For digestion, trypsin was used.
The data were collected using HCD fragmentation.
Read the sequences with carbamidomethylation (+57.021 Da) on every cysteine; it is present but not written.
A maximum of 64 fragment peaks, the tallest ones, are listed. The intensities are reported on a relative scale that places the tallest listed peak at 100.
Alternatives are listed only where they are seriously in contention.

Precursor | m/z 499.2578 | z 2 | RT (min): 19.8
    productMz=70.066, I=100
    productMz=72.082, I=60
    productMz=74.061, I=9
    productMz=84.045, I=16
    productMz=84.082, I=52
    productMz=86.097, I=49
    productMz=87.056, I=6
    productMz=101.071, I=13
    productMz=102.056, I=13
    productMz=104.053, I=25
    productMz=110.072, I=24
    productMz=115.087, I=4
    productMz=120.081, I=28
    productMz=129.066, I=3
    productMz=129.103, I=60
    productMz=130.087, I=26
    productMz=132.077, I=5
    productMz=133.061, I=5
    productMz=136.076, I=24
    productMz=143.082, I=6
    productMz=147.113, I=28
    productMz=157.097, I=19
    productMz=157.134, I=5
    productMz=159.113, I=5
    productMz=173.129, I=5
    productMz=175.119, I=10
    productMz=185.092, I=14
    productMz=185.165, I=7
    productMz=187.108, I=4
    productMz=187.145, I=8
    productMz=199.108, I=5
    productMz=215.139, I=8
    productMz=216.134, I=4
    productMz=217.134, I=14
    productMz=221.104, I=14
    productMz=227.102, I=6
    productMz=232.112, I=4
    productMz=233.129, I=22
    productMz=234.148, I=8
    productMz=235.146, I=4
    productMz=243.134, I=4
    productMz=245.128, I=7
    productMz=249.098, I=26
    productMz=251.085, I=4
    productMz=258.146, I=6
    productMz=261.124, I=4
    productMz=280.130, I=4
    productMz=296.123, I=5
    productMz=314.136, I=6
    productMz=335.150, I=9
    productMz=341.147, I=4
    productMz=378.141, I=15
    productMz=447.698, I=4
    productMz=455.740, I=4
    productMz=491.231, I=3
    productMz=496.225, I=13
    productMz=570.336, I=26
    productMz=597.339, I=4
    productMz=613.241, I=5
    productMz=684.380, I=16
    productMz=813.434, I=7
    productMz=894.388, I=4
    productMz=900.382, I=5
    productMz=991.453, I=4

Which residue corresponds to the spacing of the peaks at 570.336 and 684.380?
The spacing comes out at 114.044. That corresponds to asparagine (N), residue mass 114.043.

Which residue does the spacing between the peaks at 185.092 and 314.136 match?
Measured gap 129.044 versus residue mass 129.043: a match to glutamate (E).

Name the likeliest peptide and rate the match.
SPENPLNAR - high

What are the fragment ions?
70.066 is immonium P; 84.045 is immonium E-H2O; 86.097 is immonium L/I; 87.056 is immonium N; 102.056 is immonium E; 157.097 is a2; 175.119 is y1; 185.092 is b2; 296.123 is b3-H2O; 314.136 is b3; 341.147 is int. PEN; 455.740 is y8++; 570.336 is y5; 684.380 is y6

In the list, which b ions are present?
b2 and b3.

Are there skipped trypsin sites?
Missed sites: 0.

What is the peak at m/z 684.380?
At m/z 684.380 the ion is y6, which denotes the last 6 residues (NPLNAR), charge 1+.